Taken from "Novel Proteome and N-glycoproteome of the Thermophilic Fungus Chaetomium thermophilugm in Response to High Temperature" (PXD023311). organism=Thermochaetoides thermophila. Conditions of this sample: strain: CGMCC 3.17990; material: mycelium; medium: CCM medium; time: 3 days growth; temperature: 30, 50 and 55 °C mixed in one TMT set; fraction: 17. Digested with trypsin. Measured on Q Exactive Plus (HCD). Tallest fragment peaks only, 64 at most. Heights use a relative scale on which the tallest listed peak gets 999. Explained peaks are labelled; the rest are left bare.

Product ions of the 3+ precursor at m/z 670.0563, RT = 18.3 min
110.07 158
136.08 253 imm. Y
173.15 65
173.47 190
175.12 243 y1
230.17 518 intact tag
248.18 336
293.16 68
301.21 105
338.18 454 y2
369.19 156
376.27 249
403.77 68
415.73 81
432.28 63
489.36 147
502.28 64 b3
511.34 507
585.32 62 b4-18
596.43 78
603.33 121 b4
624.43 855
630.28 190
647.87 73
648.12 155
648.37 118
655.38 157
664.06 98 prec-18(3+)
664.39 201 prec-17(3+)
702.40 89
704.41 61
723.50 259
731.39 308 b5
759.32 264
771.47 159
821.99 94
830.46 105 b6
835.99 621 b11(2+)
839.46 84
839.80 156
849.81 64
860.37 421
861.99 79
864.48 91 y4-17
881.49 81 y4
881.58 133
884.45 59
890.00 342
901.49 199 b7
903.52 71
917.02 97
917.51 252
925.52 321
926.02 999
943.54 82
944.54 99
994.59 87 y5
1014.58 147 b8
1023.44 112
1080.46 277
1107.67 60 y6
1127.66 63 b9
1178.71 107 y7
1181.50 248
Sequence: [+229.1629]-GNTTQVALIK[+229.1629]E[+57.0215]YR (confidence 90%)
Elemental formula: C83[13C]8H152N22[15N]2O26
Monoisotopic mass: 2007.1519 Da
Backbone bonds with an ion: 9 of 12
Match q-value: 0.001
Residues whose order the peaks leave open: G1-T3, K10-E11